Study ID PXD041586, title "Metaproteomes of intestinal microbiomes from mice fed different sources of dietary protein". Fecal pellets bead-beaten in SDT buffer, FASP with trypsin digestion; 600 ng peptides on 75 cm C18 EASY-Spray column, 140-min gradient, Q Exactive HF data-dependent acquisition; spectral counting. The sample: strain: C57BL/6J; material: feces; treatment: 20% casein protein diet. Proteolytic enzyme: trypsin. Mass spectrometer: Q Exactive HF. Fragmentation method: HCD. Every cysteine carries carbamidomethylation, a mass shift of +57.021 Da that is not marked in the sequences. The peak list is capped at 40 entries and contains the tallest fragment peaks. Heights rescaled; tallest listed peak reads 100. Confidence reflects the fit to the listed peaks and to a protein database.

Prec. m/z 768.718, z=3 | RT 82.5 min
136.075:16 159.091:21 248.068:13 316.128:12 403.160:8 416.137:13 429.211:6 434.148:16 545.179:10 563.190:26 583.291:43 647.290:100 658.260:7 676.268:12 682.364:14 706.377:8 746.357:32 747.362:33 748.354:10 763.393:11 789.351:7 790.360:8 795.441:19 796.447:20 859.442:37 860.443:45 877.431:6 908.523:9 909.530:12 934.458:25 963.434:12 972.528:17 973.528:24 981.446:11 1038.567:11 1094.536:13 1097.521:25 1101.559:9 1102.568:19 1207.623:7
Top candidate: ALDDKSYTSILYGNGPGYELK (strong, 90%)
Elemental formula: C104H158N24O35
Cleavages seen: 7 of 20
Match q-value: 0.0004
Protein: Alkaline phosphatase (Alpi, F8VPQ6)
Residues: 402-422
Precursor neutral mass: 2303.132 Da
Order not shown by the fragments: A1-S9, P16-K21
Ions assigned: y6 at 706.377, y7 at 763.393, y8 at 877.431, y9 at 934.458, y10 at 1097.521, b9 at 981.446, b10 at 1094.536, b11 at 1207.623, y8-H2O at 859.442, b9-H2O at 963.434, immonium Y at 136.075
Likely co-fragmented peptide: CSWEILVPNM[Oxidation]NR (2+), giving b2 at 248.068, b3 at 434.148, b4 at 563.190, y5 at 647.290, b5 at 676.268, y6 at 746.357, b6 at 789.351, y8 at 972.528